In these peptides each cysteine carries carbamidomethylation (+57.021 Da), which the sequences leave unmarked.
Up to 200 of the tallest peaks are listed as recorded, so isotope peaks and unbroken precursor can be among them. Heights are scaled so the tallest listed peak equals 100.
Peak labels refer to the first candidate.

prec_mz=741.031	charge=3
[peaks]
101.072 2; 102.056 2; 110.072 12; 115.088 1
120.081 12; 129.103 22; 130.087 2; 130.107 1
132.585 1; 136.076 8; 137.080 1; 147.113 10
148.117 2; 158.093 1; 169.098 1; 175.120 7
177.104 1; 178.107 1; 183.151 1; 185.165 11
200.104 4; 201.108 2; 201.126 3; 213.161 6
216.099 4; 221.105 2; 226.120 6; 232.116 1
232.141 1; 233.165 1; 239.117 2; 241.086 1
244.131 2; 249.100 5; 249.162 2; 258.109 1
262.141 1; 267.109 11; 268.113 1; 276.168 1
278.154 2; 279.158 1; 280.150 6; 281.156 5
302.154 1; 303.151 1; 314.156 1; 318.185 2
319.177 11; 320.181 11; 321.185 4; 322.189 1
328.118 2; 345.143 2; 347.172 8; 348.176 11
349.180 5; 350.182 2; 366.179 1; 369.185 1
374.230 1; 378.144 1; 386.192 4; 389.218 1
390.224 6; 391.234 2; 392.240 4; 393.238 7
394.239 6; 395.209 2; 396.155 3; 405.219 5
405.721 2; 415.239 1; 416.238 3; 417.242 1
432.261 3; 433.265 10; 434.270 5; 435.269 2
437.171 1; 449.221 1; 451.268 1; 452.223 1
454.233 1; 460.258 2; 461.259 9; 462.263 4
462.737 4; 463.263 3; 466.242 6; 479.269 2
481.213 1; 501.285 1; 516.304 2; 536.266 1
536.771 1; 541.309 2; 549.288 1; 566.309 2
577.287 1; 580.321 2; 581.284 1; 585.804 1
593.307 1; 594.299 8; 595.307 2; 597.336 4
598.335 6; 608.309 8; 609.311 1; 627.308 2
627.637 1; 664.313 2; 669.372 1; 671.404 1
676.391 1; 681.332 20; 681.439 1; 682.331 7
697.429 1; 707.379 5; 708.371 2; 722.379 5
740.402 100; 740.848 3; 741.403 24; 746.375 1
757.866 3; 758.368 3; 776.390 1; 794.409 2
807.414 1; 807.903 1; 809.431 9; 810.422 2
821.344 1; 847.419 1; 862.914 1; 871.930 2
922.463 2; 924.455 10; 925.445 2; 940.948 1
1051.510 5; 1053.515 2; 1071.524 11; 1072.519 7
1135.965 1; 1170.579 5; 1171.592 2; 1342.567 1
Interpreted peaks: 175.120: y1; 232.141: y2; 395.209: y3; 466.242: y4; 594.299: y5; 681.332: y6; 809.431: y7; 405.219: y7²⁺; 924.455: y8; 462.737: y8²⁺; 1071.524: y9; 536.266: y9²⁺; 1170.579: y10; 585.804: y10²⁺; 757.866: y13²⁺; 807.414: y14²⁺; 871.930: y15²⁺; 627.308: y16³⁺; 213.161: b2; 479.269: b4; 608.309: b5; 707.379: b6; 794.409: b7; 922.463: b8; 1051.510: b9; 158.093: y1-NH3; 449.221: y4-NH3; 577.287: y5-NH3; 664.313: y6-NH3; 1053.515: y9-H2O; 862.914: y15-H2O²⁺; 461.259: b4-H2O; 776.390: b7-H2O; 185.165: a2; 451.268: a4; 200.104: int. QA; 216.099: int. SQ; 239.117: int. EH-CO; 244.131: int. DK; 249.100: int. EH-H2O; 258.109: int. QE; 267.109: int. EH; 345.143: int. SQE; 366.179: int. HEV; 378.144: int. EHE-H2O; 396.155: int. EHE; 101.072: Q immonium; 102.056: E immonium; 110.072: H immonium; 120.081: F immonium; 136.076: Y immonium; 137.080: Y immonium iso1; 268.113: int. EH iso1; 405.721: y7²⁺ iso1; 462.263: b4-H2O iso1; 536.771: y9²⁺ iso1; 595.307: y5 iso1; 609.311: b5 iso1; 627.637: y16³⁺ iso1; 682.331: y6 iso1; 758.368: y13²⁺ iso1; 1072.519: y9 iso1; 1171.592: y10 iso1
Plausible peptides:
* VLEHEVSQEVFDKSQAYGR - 99%
PTMs: none
Elemental formula: C97H149N27O33
Calculated monoisotopic mass: 2220.0811 Da
Intensity explained: 41%
Bonds covered: 17 of 18
From protein: CAAX prenyl protease (NCU03637, Q7RVV7)
Residues: 52-70
Precursor neutral mass: 2220.071 Da

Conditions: Organism(s): Neurospora crassa. Sample conditions: strain: FGSC 2489; genotype: wild type; medium: Vogel's salts, pre-grown on 2% sucrose; treatment: D-xylose; dose: 2 mM; time: 2 minute. The proteins were cleaved with trypsin. Run on Q Exactive.